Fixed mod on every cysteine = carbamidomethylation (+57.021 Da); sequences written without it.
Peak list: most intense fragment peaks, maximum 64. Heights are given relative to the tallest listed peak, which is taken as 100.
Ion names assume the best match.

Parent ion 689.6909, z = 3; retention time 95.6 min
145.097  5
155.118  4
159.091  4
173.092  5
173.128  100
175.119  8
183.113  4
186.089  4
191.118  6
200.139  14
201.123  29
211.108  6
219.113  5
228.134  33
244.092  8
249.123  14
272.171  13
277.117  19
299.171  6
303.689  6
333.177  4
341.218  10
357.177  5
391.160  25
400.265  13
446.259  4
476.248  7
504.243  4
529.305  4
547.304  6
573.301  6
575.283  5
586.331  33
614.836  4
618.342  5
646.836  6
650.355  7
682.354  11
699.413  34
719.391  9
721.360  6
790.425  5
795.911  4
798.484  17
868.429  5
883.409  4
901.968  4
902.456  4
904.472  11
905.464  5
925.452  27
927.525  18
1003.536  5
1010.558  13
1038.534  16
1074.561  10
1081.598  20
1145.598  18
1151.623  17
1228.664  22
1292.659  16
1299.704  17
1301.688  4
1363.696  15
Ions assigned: [(175.119, "y1"), (272.171, "y2"), (400.265, "y3"), (529.305, "y4"), (586.331, "y5"), (699.413, "y6"), (798.484, "y7"), (927.525, "y8"), (1074.561, "y9"), (1145.598, "y10"), (573.301, "y10^2+"), (1292.659, "y11"), (646.836, "y11^2+"), (1363.696, "y12"), (682.354, "y12^2+"), (795.911, "y14^2+"), (201.123, "b2"), (1010.558, "y9-CH4SO"), (1081.598, "y10-CH4SO"), (1228.664, "y11-CH4SO"), (614.836, "y11-CH4SO^2+"), (1299.704, "y12-CH4SO"), (650.355, "y12-CH4SO^2+"), (925.452, "y16-NH3^2+"), (183.113, "b2-H2O"), (173.128, "a2"), (191.118, "internal AF-CO"), (200.139, "internal NI-CO"), (219.113, "internal AF"), (228.134, "internal NI"), (244.092, "internal EN"), (249.123, "internal FE-CO"), (277.117, "internal FE"), (299.171, "internal NIA"), (357.177, "internal ENI"), (391.160, "internal FEN"), (504.243, "internal FENI")]
Candidates, best first:
#1 TVFENIAFAM(ox)EVIGEKPR [near certain, 99%]
Modified residues: oxidation on M10; Theoretical neutral mass: 2066.0507 Da; Mass error: +0.1 ppm; Bond coverage: 14 of 17; Species: Streptococcus mutans; Precursor neutral mass: 2066.051 Da; Stretches of unproven order: T1-V2, F3-E4, N5-I6

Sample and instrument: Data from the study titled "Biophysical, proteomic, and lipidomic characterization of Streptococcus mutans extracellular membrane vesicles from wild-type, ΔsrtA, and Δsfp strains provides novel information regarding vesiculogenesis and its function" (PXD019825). The analysed material came from Streptococcus mutans serotype C. Recorded for this sample: material: cytoplasmic membrane; medium: Terleckyj defined medium; genotype: wild type. Protein digestion was performed with trypsin. Note that the instrument was Q Exactive HF.